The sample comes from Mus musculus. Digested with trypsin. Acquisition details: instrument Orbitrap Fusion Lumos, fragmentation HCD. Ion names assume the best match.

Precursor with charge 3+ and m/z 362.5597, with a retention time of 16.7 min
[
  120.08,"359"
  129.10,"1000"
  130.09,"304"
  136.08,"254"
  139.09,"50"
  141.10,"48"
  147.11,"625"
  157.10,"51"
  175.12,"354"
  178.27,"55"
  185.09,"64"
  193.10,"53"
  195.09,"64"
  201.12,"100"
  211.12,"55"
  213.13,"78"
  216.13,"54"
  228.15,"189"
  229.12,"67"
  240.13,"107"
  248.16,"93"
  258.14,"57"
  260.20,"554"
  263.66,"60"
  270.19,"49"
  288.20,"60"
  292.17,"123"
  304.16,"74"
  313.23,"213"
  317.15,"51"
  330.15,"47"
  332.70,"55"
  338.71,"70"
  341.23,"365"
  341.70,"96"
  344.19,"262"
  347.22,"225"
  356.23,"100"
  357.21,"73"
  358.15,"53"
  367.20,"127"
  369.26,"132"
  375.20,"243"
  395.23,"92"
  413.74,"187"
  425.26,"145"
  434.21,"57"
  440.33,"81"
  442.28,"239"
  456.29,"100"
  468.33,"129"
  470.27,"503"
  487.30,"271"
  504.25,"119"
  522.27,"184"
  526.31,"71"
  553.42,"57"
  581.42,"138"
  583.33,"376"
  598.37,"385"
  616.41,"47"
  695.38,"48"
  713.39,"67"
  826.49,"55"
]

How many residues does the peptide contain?
Number of residues: 9.

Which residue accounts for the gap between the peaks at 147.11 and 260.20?
The gap is 113.09, which matches leucine or isoleucine (L/I), residue mass 113.08.

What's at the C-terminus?
K (lysine).

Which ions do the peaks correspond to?
y1+ +K (147.11), y2+ +L (260.20), y5+ +KID (616.41), b2+ +RA (228.15), b3+ +L (341.23), b4+ +E (470.27), b5+ +K (598.37), b6++ +I (356.23), b7+ +D (826.49), b7++ (413.74), y1-H2O+ (129.10), y1-NH3+ (130.09), y8-H2O++ (456.29), b2-NH3+ (211.12), b6-H2O++ (347.22), a3+ (313.23), a4+ (442.28)

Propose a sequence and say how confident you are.
RALEKIDLK
Match confidence: 99%
Looks chimeric with: RIVVLHGYK (3+, m/z 362.23): b2+ (270.19), y3+ (367.20), b3+ (369.26), b4+ (468.33), y4+ (504.25)